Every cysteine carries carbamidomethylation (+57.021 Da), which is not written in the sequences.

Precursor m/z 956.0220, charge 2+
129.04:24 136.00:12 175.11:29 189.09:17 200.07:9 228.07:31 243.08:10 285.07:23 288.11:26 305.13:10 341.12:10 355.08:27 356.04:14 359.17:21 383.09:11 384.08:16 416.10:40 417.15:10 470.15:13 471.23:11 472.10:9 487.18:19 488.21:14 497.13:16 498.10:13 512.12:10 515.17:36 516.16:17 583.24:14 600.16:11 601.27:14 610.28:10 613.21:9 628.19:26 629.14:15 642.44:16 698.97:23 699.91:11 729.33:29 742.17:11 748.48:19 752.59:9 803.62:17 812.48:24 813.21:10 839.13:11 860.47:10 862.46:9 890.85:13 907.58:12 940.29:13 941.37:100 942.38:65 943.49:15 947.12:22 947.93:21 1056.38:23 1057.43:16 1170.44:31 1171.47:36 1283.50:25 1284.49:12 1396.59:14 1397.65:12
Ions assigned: y1 +R at 175.11 | y3 +AI at 359.17 | y5 +LE at 601.27 | y6 +K at 729.33 | y8 +PD at 941.37 | y9 +D at 1056.38 | y10 +N at 1170.44 | y11 +I at 1283.50 | y11²⁺ at 642.44 | y12 +L at 1396.59 | y12²⁺ at 698.97 | y13²⁺ +V at 748.48 | b2 +MG at 189.09 | b4 +VQ at 416.10 | b5 +V at 515.17 | b6 +L at 628.19 | y3-H2O at 341.12 | y4-H2O at 470.15 | y5-H2O at 583.24 | b5-H2O at 497.13 | b6-H2O at 610.28 | a5 at 487.18 | a6 at 600.16 | y2 or b3 at 288.11 | y14²⁺ or b15²⁺ at 812.48 | parent-H2O²⁺ at 947.12 | b4 isotope at 417.15 | y8 isotope at 942.38 | y9 isotope at 1057.43 | y11 isotope at 1284.49 | y12 isotope at 1397.65
Leading candidate: MGVQVLINDPDKLEAIR
Match probability: 99%
Alternative assignments: none close
Calculated mass: 1910.0295 Da; Explained intensity: 61%; Backbone bonds with an ion: 11 of 16; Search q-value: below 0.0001

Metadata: The study covers Drosophila melanogaster and Homo sapiens. The sample: strain: S2. Proteolysis was carried out with trypsin. The experiment used Orbitrap Fusion as its mass spectrometer. Fragment tolerance: 0.5 m/z.